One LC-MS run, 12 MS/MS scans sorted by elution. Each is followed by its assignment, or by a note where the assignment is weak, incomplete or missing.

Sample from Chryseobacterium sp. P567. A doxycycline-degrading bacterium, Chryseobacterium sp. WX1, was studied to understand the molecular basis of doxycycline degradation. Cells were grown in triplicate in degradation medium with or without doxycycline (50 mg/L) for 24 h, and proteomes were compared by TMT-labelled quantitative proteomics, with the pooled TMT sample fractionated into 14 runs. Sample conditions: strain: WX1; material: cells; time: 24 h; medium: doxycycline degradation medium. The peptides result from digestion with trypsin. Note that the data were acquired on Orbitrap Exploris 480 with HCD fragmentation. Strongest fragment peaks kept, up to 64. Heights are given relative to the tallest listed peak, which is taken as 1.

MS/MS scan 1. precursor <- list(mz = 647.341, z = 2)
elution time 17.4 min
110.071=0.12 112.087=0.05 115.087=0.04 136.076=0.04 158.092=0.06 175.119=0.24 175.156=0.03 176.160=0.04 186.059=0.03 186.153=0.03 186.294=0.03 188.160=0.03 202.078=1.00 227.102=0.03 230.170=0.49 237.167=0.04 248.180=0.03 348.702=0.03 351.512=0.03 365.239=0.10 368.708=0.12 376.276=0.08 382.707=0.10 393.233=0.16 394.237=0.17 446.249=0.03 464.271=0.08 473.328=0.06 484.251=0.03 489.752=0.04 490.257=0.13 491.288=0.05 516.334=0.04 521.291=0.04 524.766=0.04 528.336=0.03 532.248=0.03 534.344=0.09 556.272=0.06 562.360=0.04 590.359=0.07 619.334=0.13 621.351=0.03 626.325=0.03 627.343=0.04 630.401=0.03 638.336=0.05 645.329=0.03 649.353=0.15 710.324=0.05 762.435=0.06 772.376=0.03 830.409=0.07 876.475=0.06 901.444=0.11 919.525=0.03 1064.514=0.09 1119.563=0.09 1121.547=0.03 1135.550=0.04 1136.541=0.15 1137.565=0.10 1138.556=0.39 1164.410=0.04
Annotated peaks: 112.087: R-NH3 immonium, 136.076: Y immonium, 158.092: y1-NH3, 175.119: y1, 230.170: whole tag, 365.239: a1, 393.233: b1, 464.271: b2, 521.291: b3, 532.248: y5, 621.351: a4, 638.336: precursor-H2O^2, 645.329: y6, 649.353: b4, 762.435: b5, 830.409: y8, 876.475: b6, 901.444: y9, 1119.563: b9
Best candidate: [+229.1629]-YAGQLNAGDR (prob. 99%)
Chemical formula: C52[13C]4H89N16[15N]O18; Explained intensity: 33%; Bond coverage: 7 of 9

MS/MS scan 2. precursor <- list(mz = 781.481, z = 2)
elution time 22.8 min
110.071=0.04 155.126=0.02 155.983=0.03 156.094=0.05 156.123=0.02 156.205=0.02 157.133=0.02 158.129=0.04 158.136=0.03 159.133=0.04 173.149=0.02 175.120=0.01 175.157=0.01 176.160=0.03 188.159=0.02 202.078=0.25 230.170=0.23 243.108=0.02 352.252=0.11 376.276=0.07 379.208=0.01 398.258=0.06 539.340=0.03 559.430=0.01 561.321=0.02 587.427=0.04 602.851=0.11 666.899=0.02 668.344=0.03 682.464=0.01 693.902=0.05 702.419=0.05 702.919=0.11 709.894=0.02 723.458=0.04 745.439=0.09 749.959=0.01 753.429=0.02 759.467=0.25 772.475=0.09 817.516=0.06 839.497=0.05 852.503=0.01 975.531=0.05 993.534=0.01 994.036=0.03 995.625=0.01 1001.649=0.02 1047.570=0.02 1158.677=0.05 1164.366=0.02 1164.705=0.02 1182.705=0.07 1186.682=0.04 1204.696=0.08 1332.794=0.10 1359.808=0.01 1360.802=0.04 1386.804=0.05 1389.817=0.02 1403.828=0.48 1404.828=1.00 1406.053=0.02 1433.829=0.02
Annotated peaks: 230.170: whole tag, 376.276: y1, 539.340: y2, 559.430: a1, 587.427: b1, 723.458: y4, 772.475: precursor-H2O^2, 839.497: b3, 975.531: y6, 1186.682: b6
Best candidate: [+229.1629]-K[+229.1629]TEALYK[+229.1629] with a sodium ion in place of a proton (+21.982 Da) (unlocalised) (prob. 40%)

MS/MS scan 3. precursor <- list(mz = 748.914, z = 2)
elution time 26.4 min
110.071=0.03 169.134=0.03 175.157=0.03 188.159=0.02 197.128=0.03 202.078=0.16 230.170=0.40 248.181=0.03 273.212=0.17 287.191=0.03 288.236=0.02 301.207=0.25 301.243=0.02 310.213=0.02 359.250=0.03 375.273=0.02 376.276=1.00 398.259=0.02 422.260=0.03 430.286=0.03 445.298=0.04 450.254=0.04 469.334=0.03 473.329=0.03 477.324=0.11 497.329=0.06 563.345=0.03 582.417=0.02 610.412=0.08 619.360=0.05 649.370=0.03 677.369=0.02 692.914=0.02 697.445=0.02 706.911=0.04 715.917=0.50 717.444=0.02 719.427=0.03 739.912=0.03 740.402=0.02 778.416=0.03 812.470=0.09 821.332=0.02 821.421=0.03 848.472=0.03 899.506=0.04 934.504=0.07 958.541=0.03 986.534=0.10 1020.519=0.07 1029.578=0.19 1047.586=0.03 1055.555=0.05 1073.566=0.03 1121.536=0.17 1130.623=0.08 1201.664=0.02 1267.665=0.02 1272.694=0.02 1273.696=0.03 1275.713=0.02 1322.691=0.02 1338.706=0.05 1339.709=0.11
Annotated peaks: 230.170: whole tag, 287.191: b1, 359.250: y1-NH3, 376.276: y1, 422.260: a2, 450.254: b2, 477.324: y2, 563.345: b3, 649.370: y4, 719.427: b5, 739.912: precursor-H2O^2, 740.402: precursor-NH3^2, 778.416: y5, 848.472: b6, 934.504: y7, 1020.519: b8, 1029.578: y8-H2O, 1047.586: y8
Best candidate: [+229.1629]-GYLGVEGDTK[+229.1629] (prob. 90%)
Chemical formula: C61[13C]8H111N13[15N]2O21; Explained intensity: 45%; Bond coverage: 7 of 9

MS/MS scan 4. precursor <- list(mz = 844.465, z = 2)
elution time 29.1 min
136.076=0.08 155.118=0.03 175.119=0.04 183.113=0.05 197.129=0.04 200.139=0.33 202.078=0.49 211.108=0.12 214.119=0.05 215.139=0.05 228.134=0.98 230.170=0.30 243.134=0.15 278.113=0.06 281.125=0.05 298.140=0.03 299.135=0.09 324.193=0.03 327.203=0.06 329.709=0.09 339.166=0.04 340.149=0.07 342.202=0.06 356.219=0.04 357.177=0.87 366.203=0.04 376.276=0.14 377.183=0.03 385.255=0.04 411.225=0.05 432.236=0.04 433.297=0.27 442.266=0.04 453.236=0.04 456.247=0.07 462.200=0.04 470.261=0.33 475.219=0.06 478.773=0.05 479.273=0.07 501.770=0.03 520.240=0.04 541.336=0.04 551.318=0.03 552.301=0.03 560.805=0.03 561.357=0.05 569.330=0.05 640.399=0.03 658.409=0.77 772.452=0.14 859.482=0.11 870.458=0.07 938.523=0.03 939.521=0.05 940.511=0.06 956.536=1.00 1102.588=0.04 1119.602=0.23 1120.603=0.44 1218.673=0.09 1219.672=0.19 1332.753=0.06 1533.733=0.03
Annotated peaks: 136.076: Y immonium, 200.139: a2, 211.108: b2-NH3, 215.139: internal LE-CO, 228.134: b2, 230.170: whole tag, 243.134: internal LE, 281.125: internal PSN-H2O, 299.135: internal PSN, 324.193: internal EIV-H2O, 339.166: b3-H2O, 340.149: b3-NH3, 342.202: internal EIV, 356.219: internal LEI, 357.177: b3, 376.276: y1, 433.297: y2, 442.266: a4, 453.236: b4-NH3, 462.200: internal YPSN, 470.261: b4, 478.773: y7^2, 541.336: a5, 551.318: b5-H2O, 552.301: b5-NH3, 561.357: y3, 569.330: b5, 640.399: y4-H2O, 658.409: y4, 772.452: y5, 859.482: y6, 938.523: y7-H2O, 956.536: y7, 1119.602: y8, 1218.673: y9
Best candidate: NLEIVYPSNPQGK[+229.1629] (prob. 99%)
Chemical formula: C73[13C]4H123N18[15N]O23; Explained intensity: 74%; Bond coverage: 11 of 12

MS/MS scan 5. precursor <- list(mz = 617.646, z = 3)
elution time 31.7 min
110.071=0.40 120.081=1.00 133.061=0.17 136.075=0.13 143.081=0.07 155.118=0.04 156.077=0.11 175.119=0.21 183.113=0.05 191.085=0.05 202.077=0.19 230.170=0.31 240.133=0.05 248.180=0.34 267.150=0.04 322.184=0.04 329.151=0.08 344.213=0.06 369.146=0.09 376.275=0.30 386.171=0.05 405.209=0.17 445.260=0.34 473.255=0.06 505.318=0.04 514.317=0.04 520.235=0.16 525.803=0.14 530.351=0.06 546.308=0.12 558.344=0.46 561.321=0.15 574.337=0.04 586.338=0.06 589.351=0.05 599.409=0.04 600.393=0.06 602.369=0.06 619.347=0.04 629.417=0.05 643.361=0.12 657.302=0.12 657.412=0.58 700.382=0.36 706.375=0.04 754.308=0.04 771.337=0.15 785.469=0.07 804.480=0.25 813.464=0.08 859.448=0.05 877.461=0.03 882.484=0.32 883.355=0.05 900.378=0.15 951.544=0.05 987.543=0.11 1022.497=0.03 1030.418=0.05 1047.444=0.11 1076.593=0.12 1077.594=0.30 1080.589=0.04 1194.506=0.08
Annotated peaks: 110.071: H immonium, 120.081: F immonium, 175.119: y1, 230.170: whole tag, 329.151: y5^2, 344.213: b1, 386.171: y6^2, 405.209: y3, 445.260: b2, 520.235: y4, 530.351: a3, 558.344: b3, 629.417: a4, 657.412: b4, 754.308: y6-NH3, 771.337: y6, 804.480: b5, 883.355: y7-NH3, 900.378: y7, 951.544: b6, 1030.418: y8-NH3, 1047.444: y8, 1080.589: b7, 1194.506: y9
Best candidate: [+229.1629]-NTLVFFENHDTER (prob. 99%)
Chemical formula: C79[13C]4H124N21[15N]O26; Explained intensity: 53%; Bond coverage: 11 of 12; Source protein: Alpha-amlyase (EU348_09385, A0A411DLZ1); Position in protein: 431-443

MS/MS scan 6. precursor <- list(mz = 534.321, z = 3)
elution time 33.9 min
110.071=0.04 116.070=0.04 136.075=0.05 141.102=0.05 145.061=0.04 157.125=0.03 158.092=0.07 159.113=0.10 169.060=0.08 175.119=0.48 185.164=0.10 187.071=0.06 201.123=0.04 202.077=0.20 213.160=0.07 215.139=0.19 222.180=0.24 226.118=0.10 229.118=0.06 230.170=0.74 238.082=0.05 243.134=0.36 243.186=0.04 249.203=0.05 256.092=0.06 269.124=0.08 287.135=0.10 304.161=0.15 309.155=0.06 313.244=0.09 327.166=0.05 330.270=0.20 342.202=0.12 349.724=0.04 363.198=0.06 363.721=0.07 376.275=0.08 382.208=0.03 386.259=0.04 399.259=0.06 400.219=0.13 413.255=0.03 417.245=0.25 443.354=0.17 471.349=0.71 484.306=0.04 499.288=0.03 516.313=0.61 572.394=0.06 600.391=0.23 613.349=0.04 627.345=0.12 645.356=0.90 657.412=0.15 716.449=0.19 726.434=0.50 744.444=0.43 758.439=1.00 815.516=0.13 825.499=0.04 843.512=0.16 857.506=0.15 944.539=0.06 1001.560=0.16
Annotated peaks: 145.061: internal GS, 158.092: y1-NH3, 169.060: internal EG-H2O, 175.119: y1, 185.164: internal VL-CO, 187.071: internal EG, 201.123: internal EV-CO, 213.160: internal VL, 215.139: internal LE-CO, 229.118: internal EV, 230.170: whole tag, 243.134: internal LE, 287.135: y2-NH3, 304.161: y2, 330.270: a1, 342.202: internal VLE, 363.721: b5-H2O^2, 400.219: y3-NH3, 413.255: b6-H2O^2, 417.245: y3, 443.354: a2, 471.349: b2, 499.288: y4-NH3, 516.313: y4, 572.394: a3, 600.391: b3, 627.345: y5-H2O, 645.356: y5, 657.412: b4, 716.449: a5, 726.434: b5-H2O, 744.444: b5, 758.439: y6, 815.516: a6, 825.499: b6-H2O, 843.512: b6, 857.506: y7, 944.539: y8, 1001.560: y9
Best candidate: K[+229.1629]LEGSVLEVLER (prob. 95%)
Chemical formula: C68[13C]4H126N17[15N]O22; Explained intensity: 84%; Bond coverage: 10 of 11

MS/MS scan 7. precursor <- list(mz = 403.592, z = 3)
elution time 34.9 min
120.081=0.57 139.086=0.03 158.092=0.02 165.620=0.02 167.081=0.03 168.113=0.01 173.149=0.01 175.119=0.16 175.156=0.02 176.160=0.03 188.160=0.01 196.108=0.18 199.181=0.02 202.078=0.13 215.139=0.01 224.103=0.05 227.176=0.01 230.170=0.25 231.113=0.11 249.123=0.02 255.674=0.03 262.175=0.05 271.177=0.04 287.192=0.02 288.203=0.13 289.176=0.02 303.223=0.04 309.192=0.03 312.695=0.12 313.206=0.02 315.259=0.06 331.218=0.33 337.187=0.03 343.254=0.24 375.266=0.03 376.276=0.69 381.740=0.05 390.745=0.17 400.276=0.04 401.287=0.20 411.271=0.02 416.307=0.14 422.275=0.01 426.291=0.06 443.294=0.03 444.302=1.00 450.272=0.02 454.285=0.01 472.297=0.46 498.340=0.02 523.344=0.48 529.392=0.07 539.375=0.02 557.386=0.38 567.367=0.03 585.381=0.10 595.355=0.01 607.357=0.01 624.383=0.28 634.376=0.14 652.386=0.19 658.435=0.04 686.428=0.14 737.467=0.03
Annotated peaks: 139.086: internal S[-18.0106]P-CO, 158.092: y1-NH3, 167.081: internal S[-18.0106]P, 175.119: y1, 199.181: internal II-CO, 224.103: internal GS[-18.0106]P, 227.176: internal II, 230.170: whole tag, 271.177: y2-NH3, 288.203: y2, 312.695: y6^2, 315.259: a1, 337.187: internal LGS[-18.0106]P, 343.254: b1, 401.287: y3, 444.302: a2, 454.285: b2-H2O, 472.297: b2, 498.340: y4, 557.386: a3, 567.367: y5, 585.381: b3, 607.357: y6-NH3, 624.383: y6, 737.467: y7
Best candidate: [+229.1629]-LELGS[-18.0106]PIIR (prob. 90%)
Chemical formula: C53[13C]4H98N13[15N]O14; Explained intensity: 48%; Bond coverage: 8 of 8

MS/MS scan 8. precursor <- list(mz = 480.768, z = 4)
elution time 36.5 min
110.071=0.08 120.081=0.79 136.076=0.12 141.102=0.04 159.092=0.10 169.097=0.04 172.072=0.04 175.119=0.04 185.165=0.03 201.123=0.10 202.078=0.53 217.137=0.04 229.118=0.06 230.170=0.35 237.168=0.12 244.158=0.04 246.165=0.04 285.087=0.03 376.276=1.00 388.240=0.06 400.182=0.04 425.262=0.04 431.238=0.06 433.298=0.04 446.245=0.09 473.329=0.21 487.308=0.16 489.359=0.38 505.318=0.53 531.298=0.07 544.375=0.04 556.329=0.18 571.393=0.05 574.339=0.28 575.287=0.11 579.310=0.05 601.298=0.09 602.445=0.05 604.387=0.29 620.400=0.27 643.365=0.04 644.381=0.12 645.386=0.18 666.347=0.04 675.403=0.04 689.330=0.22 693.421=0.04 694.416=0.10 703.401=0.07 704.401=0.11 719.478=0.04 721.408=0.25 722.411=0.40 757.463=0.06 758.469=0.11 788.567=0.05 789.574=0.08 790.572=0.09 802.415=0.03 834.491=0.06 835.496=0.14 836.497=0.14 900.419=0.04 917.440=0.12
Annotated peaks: 230.170: whole tag, 376.276: y1, 400.182: internal DLNG, 446.245: b2, 489.359: y2, 575.287: b3, 620.400: y3, 689.330: b4, 802.415: b5, 900.419: b6-NH3, 917.440: b6
Best candidate: [+229.1629]-TDENIDLNGVMLK[+229.1629] (prob. 99%)
Chemical formula: C77[13C]8H144N18[15N]2O27S; Explained intensity: 29%; Bond coverage: 8 of 12

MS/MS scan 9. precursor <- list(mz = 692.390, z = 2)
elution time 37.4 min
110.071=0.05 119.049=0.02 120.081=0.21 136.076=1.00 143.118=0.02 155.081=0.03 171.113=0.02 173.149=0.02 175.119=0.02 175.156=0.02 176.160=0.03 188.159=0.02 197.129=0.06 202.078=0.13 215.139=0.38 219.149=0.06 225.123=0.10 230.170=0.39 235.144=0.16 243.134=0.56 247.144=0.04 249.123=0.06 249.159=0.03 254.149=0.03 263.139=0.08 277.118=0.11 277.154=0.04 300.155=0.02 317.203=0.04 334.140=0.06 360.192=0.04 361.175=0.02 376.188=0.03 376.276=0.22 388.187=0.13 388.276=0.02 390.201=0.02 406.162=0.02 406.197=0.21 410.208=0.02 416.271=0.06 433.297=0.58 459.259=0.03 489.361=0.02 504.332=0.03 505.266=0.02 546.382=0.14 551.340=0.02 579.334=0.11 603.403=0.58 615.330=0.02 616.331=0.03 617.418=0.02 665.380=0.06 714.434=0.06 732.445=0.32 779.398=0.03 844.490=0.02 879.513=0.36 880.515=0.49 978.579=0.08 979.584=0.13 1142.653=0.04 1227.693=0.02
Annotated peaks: 120.081: F immonium, 136.076: Y immonium, 143.118: internal GL-CO, 171.113: internal GL, 215.139: a2, 219.149: internal VF-CO, 225.123: b2-H2O, 230.170: whole tag, 235.144: internal YV-CO, 243.134: b2, 247.144: internal VF, 249.123: internal FE-CO, 249.159: internal LY-CO, 263.139: internal YV, 277.118: internal FE, 277.154: internal LY, 300.155: internal EGL, 334.140: internal FEG, 376.188: internal VFE, 376.276: y1, 388.187: b3-H2O, 406.197: b3, 410.208: internal YVF, 416.271: y2-NH3, 433.297: y2, 505.266: b4, 546.382: y3, 603.403: y4, 714.434: y5-H2O, 732.445: y5, 879.513: y6, 978.579: y7
Best candidate: ELYVFEGLGK[+229.1629] (prob. 99%)
Chemical formula: C63[13C]4H103N12[15N]O18; Explained intensity: 79%; Bond coverage: 8 of 9

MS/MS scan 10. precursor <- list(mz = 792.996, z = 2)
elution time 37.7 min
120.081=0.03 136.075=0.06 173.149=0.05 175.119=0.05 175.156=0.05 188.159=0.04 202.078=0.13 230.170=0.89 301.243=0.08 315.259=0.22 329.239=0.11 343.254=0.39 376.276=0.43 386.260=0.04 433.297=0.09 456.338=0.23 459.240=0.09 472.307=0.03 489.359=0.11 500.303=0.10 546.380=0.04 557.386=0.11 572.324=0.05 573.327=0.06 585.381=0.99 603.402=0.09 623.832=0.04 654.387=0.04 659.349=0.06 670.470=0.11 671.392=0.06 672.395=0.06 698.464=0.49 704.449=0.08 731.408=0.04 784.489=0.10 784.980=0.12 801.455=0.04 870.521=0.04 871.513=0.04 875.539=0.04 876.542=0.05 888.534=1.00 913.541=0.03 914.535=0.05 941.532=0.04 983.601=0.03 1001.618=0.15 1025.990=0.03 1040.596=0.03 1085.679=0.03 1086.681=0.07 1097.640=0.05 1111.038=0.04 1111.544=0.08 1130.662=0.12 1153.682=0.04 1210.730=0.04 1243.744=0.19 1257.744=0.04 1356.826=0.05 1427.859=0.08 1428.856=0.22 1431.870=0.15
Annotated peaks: 230.170: whole tag, 301.243: a1, 329.239: b1, 376.276: y1, 386.260: b2, 433.297: y2, 472.307: a3, 500.303: b3, 546.380: y3, 875.539: y6, 1085.679: y8
Best candidate: [+229.1629]-VGNPITEVIGK[+229.1629] (prob. 50%)

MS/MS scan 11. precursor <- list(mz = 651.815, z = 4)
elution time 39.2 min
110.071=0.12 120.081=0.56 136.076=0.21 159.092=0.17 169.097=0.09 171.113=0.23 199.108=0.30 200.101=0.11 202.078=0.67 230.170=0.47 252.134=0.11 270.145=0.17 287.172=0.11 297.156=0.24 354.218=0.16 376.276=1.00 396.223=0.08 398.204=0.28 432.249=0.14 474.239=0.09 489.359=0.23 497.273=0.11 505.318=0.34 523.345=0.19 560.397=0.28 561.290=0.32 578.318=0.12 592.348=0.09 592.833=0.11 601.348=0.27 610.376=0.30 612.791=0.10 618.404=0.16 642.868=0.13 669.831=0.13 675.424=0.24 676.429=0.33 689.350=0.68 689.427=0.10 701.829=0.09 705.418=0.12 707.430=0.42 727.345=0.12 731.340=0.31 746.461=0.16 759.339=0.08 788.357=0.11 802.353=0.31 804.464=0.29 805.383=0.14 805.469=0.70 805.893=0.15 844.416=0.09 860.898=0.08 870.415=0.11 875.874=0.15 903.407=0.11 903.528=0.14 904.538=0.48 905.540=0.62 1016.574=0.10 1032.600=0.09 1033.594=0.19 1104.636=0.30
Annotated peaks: 120.081: F immonium, 136.076: Y immonium, 230.170: whole tag, 354.218: y4^2, 376.276: y1, 432.249: b2, 523.345: y2, 561.290: b3, 610.376: y3, 689.350: b4, 707.430: y4, 727.345: y10-CH4SO^2, 759.339: y10^2
Best candidate: [+229.1629]-AMEQIEGVDYSEM[+15.9949]FPSFK[+229.1629] plus a sodium ion in place of a proton (+21.982 Da), site not determined (prob. 40%)

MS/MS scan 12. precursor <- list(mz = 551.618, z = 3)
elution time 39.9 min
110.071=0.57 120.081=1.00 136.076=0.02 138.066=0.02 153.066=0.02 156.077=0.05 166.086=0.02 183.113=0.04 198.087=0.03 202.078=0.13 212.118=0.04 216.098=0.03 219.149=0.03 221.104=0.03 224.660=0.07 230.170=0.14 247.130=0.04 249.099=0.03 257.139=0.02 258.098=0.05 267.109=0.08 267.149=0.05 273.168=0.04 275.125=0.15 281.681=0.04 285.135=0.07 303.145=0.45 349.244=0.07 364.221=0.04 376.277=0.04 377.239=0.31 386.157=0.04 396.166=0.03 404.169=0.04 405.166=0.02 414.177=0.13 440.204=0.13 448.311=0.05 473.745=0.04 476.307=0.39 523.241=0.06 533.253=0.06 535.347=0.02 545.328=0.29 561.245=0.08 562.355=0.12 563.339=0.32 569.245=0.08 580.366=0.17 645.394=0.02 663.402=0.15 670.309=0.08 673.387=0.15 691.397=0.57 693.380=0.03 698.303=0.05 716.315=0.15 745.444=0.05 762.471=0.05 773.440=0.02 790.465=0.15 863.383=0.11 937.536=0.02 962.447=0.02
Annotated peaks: 110.071: H immonium, 120.081: F immonium, 166.086: y1, 198.087: internal SQ-H2O, 216.098: internal SQ, 230.170: whole tag, 247.130: internal HH-CO, 249.099: internal EH-H2O, 267.109: internal EH, 275.125: internal HH, 285.135: y2-H2O, 303.145: y2, 349.244: a1, 377.239: b1, 386.157: internal EHH-H2O, 396.166: internal FEH-H2O, 404.169: internal EHH, 414.177: internal FEH, 440.204: y3, 448.311: a2, 476.307: b2, 535.347: a3, 545.328: b3-H2O, 561.245: internal FFEH, 563.339: b3, 569.245: y4, 663.402: a4, 673.387: b4-H2O, 691.397: b4, 698.303: y5-H2O, 716.315: y5, 762.471: a5, 773.440: b5-NH3, 790.465: b5, 863.383: y6, 937.536: b6, 962.447: y7
Best candidate: [+229.1629]-FVSQVFFEHHF (prob. 99%)
Chemical formula: C79[13C]4H110N17[15N]O18; Explained intensity: 81%; Bond coverage: 10 of 10